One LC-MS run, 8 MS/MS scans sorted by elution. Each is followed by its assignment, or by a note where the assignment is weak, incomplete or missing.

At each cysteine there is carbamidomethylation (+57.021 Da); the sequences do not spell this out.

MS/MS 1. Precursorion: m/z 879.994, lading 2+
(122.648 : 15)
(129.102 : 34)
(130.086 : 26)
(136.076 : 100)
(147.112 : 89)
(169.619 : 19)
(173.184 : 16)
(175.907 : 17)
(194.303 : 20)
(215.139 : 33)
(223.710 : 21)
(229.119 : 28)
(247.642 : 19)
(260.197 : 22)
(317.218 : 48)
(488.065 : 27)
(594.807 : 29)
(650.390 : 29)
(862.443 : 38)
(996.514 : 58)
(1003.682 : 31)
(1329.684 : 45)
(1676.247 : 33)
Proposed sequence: RVEYALTYIYGIGLK [0.90]
What each peak is: 136.076: imm. Y; 147.112: y1; 996.514: b8; 317.218: y3; 1329.684: b11; 129.102: y1-H2O; 215.139: int LT; 650.390: y6; 229.119: int VE; 130.086: y1-NH3; 260.197: y2

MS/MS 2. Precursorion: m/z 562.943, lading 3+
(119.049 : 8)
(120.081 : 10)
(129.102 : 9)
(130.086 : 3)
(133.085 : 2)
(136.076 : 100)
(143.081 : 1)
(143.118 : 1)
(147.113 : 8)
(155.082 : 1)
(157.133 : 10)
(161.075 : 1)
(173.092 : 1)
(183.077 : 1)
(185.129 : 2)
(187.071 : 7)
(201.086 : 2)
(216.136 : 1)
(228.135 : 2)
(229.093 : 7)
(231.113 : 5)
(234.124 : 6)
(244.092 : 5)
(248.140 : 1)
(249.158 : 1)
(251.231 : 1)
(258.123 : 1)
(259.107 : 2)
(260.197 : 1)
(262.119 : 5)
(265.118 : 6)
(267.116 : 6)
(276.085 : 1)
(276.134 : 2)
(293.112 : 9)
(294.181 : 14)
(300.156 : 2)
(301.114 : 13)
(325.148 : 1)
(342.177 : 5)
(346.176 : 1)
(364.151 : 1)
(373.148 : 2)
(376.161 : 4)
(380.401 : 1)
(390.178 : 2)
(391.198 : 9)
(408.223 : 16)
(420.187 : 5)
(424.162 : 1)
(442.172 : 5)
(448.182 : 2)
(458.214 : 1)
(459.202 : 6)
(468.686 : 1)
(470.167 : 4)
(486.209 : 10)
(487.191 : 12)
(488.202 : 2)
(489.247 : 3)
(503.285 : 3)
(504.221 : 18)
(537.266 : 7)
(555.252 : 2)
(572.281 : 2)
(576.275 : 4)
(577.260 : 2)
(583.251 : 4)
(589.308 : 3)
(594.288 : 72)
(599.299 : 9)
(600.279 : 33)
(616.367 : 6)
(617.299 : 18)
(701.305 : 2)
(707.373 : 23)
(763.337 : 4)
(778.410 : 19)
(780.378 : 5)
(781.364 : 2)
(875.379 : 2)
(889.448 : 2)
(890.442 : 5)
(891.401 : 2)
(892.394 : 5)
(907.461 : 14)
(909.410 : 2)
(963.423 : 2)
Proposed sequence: QFNNLYEALGENFK [0.99]
What each peak is: 136.076: imm. Y; 594.288: y5; 600.279: b5-NH3; 707.373: y6; 778.410: y7; 504.221: b4; 617.299: b5; 408.223: y3; 907.461: y8; 294.181: y2; 301.114: int GEN; 487.191: b4-NH3; 486.209: b4-H2O; 120.081: imm. F; 157.133: int AL-CO; 391.198: y3-NH3; 599.299: b5-H2O; 293.112: int YE; 129.102: y1-H2O; 147.113: y1; 229.093: int NN; 187.071: int GE; 537.266: y4; 234.124: int FN-CO; 265.118: int YE-CO; 892.394: b7-NH3; 262.119: int FN; 342.177: int NNL; 244.092: int EN; 376.161: int FNN; 576.275: y5-H2O; 763.337: b6-NH3; 489.247: int FNNL; 589.308: a5; 130.086: y1-NH3; 276.134: b2; 889.448: y8-H2O; 577.260: y5-NH3; 373.148: b3-NH3; 259.107: b2-NH3; 448.182: int GENF; 390.178: b3; 909.410: b7; 891.401: b7-H2O; 963.423: b8-NH3; 228.135: int NL; 185.129: int AL; 300.156: int LGE; 201.086: int EA; 183.077: int EA-H2O; 173.092: int EA-CO; 258.123: b2-H2O; 364.151: int YEA; 248.140: a2

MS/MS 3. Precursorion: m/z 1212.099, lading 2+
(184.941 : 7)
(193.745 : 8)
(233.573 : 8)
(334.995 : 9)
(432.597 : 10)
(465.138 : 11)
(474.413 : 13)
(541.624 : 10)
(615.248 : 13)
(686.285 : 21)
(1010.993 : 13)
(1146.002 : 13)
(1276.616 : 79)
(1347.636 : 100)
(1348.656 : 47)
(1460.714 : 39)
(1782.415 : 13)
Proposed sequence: QFNNQAFLIAPNDELYEQIR [0.35] / QFNNQAFLIAPNDEIYEQIR [0.25]
I/L variants: identical fragment masses.
What each peak is for the leading candidate: 1347.636: y11; 1276.616: y10; 1460.714: y12; 686.285: b6-NH3; 615.248: b5-NH3

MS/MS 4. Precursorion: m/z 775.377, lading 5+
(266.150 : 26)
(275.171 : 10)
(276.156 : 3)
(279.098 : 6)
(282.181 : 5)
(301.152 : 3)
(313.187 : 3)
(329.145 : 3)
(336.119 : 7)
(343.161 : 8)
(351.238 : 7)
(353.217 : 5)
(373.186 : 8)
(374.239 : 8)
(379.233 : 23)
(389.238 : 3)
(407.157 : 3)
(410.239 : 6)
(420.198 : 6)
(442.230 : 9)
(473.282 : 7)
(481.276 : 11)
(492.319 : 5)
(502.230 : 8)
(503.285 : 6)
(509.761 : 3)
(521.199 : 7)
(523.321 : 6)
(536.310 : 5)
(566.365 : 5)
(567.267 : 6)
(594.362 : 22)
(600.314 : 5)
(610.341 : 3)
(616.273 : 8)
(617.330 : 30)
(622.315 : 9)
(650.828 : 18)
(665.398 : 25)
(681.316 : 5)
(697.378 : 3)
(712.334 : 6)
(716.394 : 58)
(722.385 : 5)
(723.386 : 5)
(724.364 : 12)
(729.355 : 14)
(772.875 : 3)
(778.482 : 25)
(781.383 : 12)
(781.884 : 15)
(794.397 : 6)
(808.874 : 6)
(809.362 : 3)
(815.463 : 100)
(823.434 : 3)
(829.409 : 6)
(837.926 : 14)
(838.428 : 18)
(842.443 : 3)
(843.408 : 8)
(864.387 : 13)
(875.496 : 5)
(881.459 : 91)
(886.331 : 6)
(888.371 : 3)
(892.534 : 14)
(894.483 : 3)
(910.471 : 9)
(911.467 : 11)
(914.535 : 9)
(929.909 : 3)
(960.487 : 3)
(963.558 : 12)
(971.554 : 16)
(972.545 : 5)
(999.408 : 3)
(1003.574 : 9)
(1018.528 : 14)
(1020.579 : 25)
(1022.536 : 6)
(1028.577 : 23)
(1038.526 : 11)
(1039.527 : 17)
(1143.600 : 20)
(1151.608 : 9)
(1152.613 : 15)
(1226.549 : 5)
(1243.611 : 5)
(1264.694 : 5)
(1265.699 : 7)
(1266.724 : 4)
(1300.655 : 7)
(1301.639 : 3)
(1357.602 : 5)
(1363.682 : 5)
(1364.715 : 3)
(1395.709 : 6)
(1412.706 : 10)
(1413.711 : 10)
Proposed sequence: LNPQFENIIFEHDDNQMILNFGPQHPSSHGQLR [0.90]
What each peak is: 881.459: y8; 838.428: y15²⁺ 13C; 650.828: y12²⁺; 781.884: y14²⁺ 13C; 729.355: b6; 1018.528: y9; 837.926: y15²⁺; 724.364: y13²⁺; 781.383: y14²⁺; 622.315: y11²⁺; 373.186: int PQF; 843.408: b7; 502.230: int PQFE; 616.273: int PQFEN; 473.282: y4; 1300.655: y12; 829.409: y15-NH3²⁺; 420.198: int GPQH; 503.285: int IIFE; 712.334: b6-NH3; 600.314: b5; 697.378: y6; 610.341: y5; 772.875: y14-NH3²⁺; 509.761: y9²⁺

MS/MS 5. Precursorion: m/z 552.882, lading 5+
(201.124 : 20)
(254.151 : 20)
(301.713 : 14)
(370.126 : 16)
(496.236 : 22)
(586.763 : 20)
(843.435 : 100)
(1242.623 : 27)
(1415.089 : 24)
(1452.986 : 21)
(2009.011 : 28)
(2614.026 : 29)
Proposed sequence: ICHDYVFNSIGIVTALNPHIGYEK [0.60]
What each peak is: 843.435: y7; 1242.623: y11; 496.236: y4; 201.124: int SI

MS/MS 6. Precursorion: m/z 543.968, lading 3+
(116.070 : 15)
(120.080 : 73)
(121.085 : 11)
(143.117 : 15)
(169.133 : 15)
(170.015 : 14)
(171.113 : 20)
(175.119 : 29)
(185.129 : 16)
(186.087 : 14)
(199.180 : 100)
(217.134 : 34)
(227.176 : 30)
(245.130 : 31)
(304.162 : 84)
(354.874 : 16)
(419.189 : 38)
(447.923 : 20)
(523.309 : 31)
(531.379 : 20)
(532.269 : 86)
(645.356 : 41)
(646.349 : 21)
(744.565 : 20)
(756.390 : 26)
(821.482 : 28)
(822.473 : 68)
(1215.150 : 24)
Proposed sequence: LIVALSEMQLLDER [0.90]
What each peak is: 199.180: a2; 532.269: y4; 304.162: y2; 645.356: y5; 419.189: y3; 227.176: b2; 175.119: y1; 756.390: y6-NH3; 171.113: int VA; 185.129: int AL; 143.117: int VA-CO

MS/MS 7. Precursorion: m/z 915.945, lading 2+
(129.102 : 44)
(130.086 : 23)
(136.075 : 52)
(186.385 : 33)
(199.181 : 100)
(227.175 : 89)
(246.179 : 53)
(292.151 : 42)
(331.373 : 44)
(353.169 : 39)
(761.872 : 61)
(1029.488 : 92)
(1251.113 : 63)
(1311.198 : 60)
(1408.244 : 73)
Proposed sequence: ILTMDDIDFSGVYDVK [0.60]
What each peak is: 199.181: a2; 1029.488: y9; 227.175: b2; 246.179: y2; 136.075: imm. Y; 129.102: y1-H2O; 130.086: y1-NH3

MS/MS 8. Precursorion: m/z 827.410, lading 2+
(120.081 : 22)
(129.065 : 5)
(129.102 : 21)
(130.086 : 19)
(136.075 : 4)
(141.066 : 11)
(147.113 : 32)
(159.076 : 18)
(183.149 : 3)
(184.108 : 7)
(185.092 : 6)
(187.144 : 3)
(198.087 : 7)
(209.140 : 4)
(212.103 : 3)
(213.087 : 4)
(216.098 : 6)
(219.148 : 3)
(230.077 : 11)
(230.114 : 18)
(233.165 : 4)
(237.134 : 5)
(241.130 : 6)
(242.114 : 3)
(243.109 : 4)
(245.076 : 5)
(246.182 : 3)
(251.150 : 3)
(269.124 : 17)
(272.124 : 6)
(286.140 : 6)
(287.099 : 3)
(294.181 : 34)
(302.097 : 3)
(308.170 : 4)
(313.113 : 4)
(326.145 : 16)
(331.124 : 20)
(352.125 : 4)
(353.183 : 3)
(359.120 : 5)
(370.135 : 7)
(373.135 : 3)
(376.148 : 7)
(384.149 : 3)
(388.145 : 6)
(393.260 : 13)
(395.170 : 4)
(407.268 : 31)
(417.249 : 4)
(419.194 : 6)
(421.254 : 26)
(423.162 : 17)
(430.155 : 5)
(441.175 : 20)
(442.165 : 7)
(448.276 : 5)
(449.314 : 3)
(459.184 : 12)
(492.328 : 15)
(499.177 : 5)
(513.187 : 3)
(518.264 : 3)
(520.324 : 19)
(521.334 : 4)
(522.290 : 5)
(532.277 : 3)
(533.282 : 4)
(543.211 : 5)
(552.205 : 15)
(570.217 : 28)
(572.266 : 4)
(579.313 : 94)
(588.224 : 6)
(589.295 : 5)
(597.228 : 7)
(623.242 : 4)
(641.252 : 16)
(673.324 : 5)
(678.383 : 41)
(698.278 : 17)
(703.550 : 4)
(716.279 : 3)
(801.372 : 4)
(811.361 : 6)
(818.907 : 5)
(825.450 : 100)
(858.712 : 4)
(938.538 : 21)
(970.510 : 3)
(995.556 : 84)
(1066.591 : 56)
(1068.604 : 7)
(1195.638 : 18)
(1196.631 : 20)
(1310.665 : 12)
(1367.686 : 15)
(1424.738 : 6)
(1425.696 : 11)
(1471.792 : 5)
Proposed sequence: AGTGGDEAGIFVGDLFK [0.99]
What each peak is: 825.450: y7; 579.313: y5; 995.556: y9; 1066.591: y10; 678.383: y6; 294.181: y2; 147.113: y1; 407.268: y3; 570.217: b7-H2O; 120.081: imm. F; 129.102: y1-H2O; 938.538: y8; 441.175: b6-H2O; 331.124: int TGGD; 1196.631: y11 13C; 130.086: y1-NH3; 159.076: int GT; 1195.638: y11; 230.114: b3; 269.124: b4-H2O; 698.278: b9-H2O; 326.145: b5-H2O; 641.252: b8-H2O; 1367.686: y13; 459.184: b6; 1310.665: y12; 230.077: int GGD; 141.066: int GT-H2O; 198.087: int GTG-H2O; 216.098: int GTG; 588.224: b7; 419.194: int FVGD; 272.124: int VGD; 811.361: b10-H2O; 286.140: int GDL; 245.076: int DE; 522.290: y4; 359.120: int GGDE; 129.065: b2; 417.249: int GIFV; 212.103: b3-H2O; 716.279: b9; 302.097: int GDE; 373.135: int GDEA

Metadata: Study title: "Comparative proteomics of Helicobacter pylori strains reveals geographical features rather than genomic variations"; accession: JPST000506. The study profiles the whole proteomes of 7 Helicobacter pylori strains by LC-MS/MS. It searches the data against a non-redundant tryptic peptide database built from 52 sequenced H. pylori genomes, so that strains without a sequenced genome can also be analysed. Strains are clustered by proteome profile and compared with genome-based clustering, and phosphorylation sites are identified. Digested with trypsin.